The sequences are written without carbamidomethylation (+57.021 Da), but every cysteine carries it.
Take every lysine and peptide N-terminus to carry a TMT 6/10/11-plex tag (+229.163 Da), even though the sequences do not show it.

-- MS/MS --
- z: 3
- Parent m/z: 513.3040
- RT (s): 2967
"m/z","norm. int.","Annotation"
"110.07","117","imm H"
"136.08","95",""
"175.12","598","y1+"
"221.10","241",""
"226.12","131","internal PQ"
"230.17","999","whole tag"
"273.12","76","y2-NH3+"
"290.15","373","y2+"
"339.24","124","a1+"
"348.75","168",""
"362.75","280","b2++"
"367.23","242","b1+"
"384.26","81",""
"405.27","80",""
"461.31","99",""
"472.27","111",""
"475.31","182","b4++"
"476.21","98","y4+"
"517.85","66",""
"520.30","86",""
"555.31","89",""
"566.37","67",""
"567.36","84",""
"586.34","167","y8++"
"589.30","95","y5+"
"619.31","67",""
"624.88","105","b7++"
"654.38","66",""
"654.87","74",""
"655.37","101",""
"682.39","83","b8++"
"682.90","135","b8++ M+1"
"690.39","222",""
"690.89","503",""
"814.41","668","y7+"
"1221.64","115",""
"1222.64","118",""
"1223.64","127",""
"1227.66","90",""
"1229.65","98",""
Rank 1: HKPQIGEDR
ID confidence: confident, 99%
Theoretical neutral mass: 1536.8778 Da; Precursor error: +8.0 ppm; Explained intensity: 61%; Species: Desulfitobacterium hafniense

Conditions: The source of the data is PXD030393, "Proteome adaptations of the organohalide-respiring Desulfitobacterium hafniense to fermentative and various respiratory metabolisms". This sample is of Desulfitobacterium hafniense DCB-2 origin. Digestion enzyme: trypsin. Precursors were fragmented using HCD; instrument: Orbitrap Fusion Lumos.